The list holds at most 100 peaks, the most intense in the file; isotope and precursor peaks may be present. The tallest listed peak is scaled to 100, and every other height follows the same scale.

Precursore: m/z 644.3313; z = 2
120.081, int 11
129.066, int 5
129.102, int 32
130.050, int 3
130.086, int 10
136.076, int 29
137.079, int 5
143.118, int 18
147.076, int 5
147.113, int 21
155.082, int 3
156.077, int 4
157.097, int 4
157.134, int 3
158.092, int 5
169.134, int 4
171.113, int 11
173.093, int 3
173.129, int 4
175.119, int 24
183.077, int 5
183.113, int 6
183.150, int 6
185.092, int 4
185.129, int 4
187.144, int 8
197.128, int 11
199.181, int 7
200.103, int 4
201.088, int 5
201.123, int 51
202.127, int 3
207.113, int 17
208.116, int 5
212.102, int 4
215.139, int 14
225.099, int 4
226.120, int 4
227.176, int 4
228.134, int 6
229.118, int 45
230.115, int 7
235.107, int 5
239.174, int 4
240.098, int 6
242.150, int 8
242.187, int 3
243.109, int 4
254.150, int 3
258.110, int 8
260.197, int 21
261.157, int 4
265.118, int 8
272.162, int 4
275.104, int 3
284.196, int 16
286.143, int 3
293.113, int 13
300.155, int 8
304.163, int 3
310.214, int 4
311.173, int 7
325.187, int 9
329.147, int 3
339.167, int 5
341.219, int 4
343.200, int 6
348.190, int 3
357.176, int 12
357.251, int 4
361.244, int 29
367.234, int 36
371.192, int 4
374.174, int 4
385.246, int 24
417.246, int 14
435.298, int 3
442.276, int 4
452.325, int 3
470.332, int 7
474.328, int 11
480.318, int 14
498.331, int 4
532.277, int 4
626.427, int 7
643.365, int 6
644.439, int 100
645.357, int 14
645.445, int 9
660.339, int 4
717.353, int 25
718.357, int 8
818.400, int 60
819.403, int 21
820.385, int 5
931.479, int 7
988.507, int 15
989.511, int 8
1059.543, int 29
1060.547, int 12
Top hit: VEAGITGQDLER
Probability correct: 0.99
Elemental formula: C53H90N16O21; Theoretical neutral mass: 1286.6466 Da; Error: +1.1 ppm; Matched intensity: 36%; Bonds covered: 9 of 11; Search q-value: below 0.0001; Source protein: Alkyldihydroxyacetonephosphate synthase, peroxisomal (Agps, Q8C0I1); Protein positions: 265-276; Species: Mus musculus; Measured neutral mass: 1286.648 Da; Specificity: one end was not made by the enzyme
Annotated peaks: 158.092: y1-NH3, 175.119: y1, 201.123: a2, 202.127: a2+i, 229.118: b2, 240.098: internal EAG-H2O, 242.150: internal AGI, 258.110: internal EAG, 272.162: a3, 300.155: b3, 304.163: y2, 339.167: b4-H2O, 343.200: internal AGIT, 357.176: b4, 371.192: internal EAGI, 417.246: y3, 532.277: y4, 717.353: y6, 718.357: y6+i, 818.400: y7, 819.403: y7+i, 931.479: y8, 988.507: y9, 989.511: y9+i, 1059.543: y10, 1060.547: y10+i

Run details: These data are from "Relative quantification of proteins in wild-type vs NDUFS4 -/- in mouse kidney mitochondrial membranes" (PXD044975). The sample was prepared from Mus musculus. Sample details: material: kidney mitochondrial membranes; genotype: wild type; health: healthy; time: age 4-5 weeks. Digestion of the proteins employed trypsin. Instrument used: Q Exactive HF. Fragmentation used: HCD.